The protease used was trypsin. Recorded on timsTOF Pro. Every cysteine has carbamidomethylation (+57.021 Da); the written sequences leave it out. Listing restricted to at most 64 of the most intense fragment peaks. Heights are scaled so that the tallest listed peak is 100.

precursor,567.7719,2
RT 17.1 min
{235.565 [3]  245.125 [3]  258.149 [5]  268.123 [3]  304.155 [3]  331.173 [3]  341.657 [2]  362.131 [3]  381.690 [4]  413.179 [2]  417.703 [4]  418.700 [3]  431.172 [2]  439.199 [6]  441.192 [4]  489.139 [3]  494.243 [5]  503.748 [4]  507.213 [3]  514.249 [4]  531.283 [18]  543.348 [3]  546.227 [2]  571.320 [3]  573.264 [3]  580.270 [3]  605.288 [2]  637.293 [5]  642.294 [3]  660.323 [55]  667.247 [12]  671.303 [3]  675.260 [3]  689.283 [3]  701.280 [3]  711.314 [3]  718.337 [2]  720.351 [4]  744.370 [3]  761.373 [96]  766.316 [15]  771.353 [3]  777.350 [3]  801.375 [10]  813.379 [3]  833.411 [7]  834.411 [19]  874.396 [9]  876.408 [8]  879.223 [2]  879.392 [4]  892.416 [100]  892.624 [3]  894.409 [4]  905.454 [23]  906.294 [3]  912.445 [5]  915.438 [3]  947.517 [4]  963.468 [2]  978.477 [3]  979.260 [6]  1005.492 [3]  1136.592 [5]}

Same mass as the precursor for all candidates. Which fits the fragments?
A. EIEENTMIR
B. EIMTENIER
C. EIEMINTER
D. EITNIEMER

EIMTENIER, candidate B. Matches (b and y ions) = 2 for A, 5 for B, 2 for C and 3 for D.

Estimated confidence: 0.99
Peak identities:
y2 304.155
y4 531.283
y5 660.323
y6 761.373
y7 892.416
y8 1005.492
y7-H2O 874.396
y8-H2O++ 494.243
b6-NH3 701.280
b7-H2O 813.379